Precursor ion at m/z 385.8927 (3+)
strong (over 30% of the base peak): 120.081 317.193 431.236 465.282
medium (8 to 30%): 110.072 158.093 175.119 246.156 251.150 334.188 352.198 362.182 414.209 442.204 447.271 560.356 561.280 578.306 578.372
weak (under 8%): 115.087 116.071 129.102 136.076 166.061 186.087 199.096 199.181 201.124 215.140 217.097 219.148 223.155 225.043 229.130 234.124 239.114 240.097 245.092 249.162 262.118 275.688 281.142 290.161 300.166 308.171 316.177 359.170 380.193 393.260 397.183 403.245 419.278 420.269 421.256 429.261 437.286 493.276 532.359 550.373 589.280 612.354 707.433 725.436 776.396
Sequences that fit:
1. LHTLIFNAAR - 0.99
Modifications: none
Theoretical neutral mass: 1154.6560 Da
Mass error: +0.2 ppm
Matched intensity: 81%
Cleavages seen: 8 of 9
Protein match: 5'-nucleotidase domain-containing protein 3 (NT5DC3, Q86UY8)
Protein positions: 114-123
Protein's organism: Homo sapiens
Residues whose order the peaks leave open: L1-H2
Peaks accounted for: imm. F = 120.081 | y4 = 431.236 | y3 = 317.193 | b4 = 465.282 | b3 = 352.198 | y4-17 = 414.209 | b2 = 251.150 | y1 = 175.119 | b4-18 = 447.271 | y5 = 578.306 | y5-17 = 561.280 | b3-18 = 334.188 | y2 = 246.156 | b5 = 578.372 | b5-18 = 560.356 | imm. H = 110.072 | y1-17 = 158.093 | a5 = 550.373 | internal FN = 262.118 | internal HT = 239.114 | y2-17 = 229.130 | a4 = 437.286 | internal FN-28 = 234.124 | internal NA = 186.087 | y5-17^2+ = 281.142 | a2 = 223.155 | b6 = 725.436 | y3-17 = 300.166 | internal TL = 215.140

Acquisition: Derived from Homo sapiens. Acquired with HCD fragmentation.